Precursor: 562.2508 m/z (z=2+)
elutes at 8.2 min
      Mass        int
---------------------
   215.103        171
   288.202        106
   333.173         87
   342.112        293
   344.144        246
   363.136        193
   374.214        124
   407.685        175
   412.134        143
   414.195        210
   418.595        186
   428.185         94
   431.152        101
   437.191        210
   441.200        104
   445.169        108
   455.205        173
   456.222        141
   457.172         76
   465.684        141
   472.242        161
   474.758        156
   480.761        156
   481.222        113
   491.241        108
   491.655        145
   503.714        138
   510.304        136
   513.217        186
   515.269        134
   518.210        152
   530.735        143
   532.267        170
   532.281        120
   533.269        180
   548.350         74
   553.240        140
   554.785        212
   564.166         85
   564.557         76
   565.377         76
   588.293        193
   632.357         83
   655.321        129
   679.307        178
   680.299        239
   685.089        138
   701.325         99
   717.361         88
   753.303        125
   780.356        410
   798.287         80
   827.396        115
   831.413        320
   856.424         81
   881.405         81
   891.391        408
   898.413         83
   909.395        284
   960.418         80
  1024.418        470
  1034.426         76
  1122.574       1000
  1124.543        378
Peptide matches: {"VDETM(ox)DEIR": "secure"}
Molecular formula: C44H74N12O20S
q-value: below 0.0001
Source protein: Vacuolar-sorting protein SNF7 (SNF7, P39929)
Protein positions: 126-134
Measured neutral mass: 1122.487 Da
Residues whose order the peaks leave open: D6-E7, I8-R9
Fragment matches: 288.20 -> y2; 532.27 -> y4; 679.31 -> y5; 780.36 -> y6; 909.40 -> y7; 455.21 -> y7^2; 1024.42 -> y8; 215.10 -> b2; 344.14 -> b3; 891.39 -> y7-H2O; 960.42 -> y8-CH4SO; 503.71 -> y8-H2O^2; 553.24 -> precursor-H2O^2

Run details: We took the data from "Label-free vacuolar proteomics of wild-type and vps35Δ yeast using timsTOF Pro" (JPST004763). Sample origin: Saccharomyces cerevisiae. The sample: strain: BY4741; material: isolated vacuoles; genotype: wild type; time: stationary phase. The digestion used trypsin. Which instrument? timsTOF Pro.